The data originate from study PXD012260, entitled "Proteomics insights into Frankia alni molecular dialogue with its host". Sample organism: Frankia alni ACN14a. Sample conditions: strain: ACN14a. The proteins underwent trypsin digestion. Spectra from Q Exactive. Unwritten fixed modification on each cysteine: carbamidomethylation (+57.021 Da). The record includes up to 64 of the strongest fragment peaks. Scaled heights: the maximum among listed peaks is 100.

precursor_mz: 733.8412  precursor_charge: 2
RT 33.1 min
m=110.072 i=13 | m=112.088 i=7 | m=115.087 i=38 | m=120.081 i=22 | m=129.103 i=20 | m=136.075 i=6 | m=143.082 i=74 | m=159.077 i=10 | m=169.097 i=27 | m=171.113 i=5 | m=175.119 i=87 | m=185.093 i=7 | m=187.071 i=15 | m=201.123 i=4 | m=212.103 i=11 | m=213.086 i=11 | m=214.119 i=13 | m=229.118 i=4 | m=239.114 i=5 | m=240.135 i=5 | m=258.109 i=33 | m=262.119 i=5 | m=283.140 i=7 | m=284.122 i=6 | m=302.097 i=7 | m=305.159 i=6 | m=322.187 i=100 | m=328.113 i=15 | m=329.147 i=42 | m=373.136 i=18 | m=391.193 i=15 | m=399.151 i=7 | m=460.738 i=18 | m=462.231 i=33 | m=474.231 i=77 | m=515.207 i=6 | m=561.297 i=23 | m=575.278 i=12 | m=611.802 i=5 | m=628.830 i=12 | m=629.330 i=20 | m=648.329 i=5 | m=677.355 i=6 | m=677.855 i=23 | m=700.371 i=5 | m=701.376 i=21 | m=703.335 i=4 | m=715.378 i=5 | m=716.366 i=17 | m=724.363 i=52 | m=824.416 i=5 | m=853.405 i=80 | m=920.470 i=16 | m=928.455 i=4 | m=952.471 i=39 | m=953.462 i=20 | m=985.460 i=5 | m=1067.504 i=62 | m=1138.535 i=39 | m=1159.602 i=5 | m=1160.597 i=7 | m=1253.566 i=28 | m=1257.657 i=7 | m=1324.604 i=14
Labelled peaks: 175.119 [y1 +R]; 391.193 [y3 +TD]; 462.231 [y4 +A]; 561.297 [y5 +V]; 724.363 [y6 +Y]; 853.405 [y7 +E]; 952.471 [y8 +V]; 1067.504 [y9 +D]; 1138.535 [y10 +A]; 1253.566 [y11 +D]; 1324.604 [y12 +A]; 143.082 [b2 +AA]; 214.119 [b3 +A]; 329.147 [b4 +D]; 515.207 [b6 +AD]; 115.087 [a2]; 159.077 [internal AD-CO]; 171.113 [internal VA]; 187.071 [internal AD]; 201.123 [internal VE-CO]; 229.118 [internal VE]; 258.109 [internal AAD]; 302.097 [internal DAD]; 373.136 [internal ADAD]; 112.088 [immonium R-NH3]; 136.075 [immonium Y]
Best candidate: AAADADVEYVATDR (99%)
Precursor mass error: -0.4 ppm
Explained intensity: 57%
Cleavages seen: 11 of 13
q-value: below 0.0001
Residues the ladder does not order: T12-D13